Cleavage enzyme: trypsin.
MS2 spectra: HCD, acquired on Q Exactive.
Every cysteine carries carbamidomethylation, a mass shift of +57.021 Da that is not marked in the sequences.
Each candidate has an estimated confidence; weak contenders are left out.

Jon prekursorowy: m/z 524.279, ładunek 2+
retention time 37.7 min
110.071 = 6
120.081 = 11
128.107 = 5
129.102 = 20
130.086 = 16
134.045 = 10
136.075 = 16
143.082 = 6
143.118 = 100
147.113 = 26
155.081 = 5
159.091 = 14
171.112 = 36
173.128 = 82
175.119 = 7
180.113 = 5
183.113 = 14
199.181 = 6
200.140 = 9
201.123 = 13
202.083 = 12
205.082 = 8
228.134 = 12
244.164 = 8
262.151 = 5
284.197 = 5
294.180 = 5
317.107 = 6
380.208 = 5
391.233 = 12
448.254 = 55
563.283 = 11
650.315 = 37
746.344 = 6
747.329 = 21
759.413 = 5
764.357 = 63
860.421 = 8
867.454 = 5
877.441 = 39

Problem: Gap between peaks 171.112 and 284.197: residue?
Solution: Between the peaks lies a gap of 113.085, matching leucine or isoleucine (L/I), for which the residue mass is 113.084.

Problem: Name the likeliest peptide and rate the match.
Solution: GLLNSDGPFK (confidence 0.99)

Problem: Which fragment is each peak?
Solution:
* 143.118 = a(2)+
* 764.357 = y(7)+
* 448.254 = y(4)+
* 877.441 = y(8)+
* 650.315 = y(6)+
* 171.112 = b(2)+
* 147.113 = y(1)+
* 747.329 = y(7)-NH3+
* 129.102 = y(1)-H2O+
* 130.086 = y(1)-NH3+
* 391.233 = y(3)+
* 228.134 = int(LN)
* 202.083 = int(NS)
* 563.283 = y(5)+
* 120.081 = imm(F)
* 200.140 = int(LN-CO)
* 860.421 = y(8)-NH3+
* 746.344 = y(7)-H2O+
* 317.107 = int(NSD)
* 155.081 = int(GP)
* 294.180 = y(2)+
* 284.197 = b(3)+

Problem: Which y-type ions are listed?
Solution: y1, y2, y3, y4, y5, y6, y7 and y8.

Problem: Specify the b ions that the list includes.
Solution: b2 and b3.